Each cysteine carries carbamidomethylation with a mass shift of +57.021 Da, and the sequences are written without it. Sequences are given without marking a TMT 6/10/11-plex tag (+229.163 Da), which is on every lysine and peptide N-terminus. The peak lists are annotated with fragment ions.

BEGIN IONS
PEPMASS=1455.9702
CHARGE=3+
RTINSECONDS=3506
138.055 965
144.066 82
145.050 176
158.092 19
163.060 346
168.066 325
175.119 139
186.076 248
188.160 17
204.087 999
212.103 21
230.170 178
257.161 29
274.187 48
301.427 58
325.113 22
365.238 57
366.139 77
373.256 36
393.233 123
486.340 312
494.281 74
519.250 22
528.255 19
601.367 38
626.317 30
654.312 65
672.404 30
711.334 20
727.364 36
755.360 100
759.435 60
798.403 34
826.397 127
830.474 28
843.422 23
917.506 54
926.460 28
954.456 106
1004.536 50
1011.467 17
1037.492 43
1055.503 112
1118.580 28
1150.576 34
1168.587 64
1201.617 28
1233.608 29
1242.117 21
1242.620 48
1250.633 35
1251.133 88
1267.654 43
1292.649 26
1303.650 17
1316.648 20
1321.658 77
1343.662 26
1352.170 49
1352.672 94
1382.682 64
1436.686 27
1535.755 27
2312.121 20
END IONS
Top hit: no reliable match

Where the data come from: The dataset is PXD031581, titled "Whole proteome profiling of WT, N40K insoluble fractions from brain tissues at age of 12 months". Sample from Mus musculus. Enzymatic digestion was performed using trypsin. Peptides were fragmented with HCD and the spectra were recorded on Q Exactive HF.